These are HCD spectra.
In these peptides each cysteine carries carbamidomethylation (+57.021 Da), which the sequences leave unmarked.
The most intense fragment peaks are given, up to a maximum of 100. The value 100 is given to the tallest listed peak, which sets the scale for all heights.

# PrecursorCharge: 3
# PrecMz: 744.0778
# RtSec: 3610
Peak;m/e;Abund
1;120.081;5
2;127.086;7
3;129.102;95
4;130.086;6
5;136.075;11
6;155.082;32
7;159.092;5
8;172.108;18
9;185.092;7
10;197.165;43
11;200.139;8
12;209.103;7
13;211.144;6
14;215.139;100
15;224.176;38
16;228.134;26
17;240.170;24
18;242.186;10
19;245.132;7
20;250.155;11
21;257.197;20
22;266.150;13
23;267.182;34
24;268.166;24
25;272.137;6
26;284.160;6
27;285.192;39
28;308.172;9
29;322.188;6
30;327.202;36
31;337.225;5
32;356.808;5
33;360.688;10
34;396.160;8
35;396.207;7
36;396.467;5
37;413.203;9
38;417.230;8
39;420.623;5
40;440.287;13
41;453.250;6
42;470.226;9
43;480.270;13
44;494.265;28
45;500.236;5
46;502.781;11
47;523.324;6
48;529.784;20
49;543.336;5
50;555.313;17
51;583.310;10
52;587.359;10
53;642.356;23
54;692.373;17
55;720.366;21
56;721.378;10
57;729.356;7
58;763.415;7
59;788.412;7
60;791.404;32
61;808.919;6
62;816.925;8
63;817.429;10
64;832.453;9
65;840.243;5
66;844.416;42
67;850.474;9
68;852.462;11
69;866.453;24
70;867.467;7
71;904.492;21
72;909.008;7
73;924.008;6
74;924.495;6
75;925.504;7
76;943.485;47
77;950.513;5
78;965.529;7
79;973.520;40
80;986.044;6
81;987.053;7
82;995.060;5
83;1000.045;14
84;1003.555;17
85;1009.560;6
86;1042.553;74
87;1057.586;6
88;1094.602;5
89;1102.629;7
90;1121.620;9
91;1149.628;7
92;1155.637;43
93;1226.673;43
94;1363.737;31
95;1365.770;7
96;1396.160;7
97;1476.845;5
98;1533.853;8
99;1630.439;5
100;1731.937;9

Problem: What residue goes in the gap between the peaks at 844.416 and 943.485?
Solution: Delta = 99.069; match: valine (V) (residue mass 99.068).

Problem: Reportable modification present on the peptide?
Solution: Yes, as follows: carbamylation on the N-terminus.

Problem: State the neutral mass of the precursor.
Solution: Taking the proton mass 1.00728 off the m/z and then multiplying by 3 gives 2229.212 Da.

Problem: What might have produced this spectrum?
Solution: (carb)-KLPSVEGLHAIVVSDRDGVPV (99%)

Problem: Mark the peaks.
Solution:
mz,ion
215.139,y2
642.356,y6
844.416,y8
943.485,y9
1042.553,y10
1155.637,y11
1226.673,y12
1363.737,y13
973.520,y19 2+
172.108,b1
285.192,b2
502.781,b9 2+
267.182,b2-H2O
268.166,b2-NH3
850.474,b8-NH3
494.265,b9-NH3 2+
1057.586,b10-H2O
529.784,b10-NH3 2+
257.197,a2
185.092,internal PS
209.103,internal HA
211.144,internal LP
266.150,internal PSV-H2O
272.137,internal DR
284.160,internal PSV
308.172,internal GLH
322.188,internal LHA
413.203,internal PSVE
470.226,internal PSVEG
583.310,internal PSVEGL

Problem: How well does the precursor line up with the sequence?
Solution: Computed m/z 744.0779, giving -0.1 ppm error.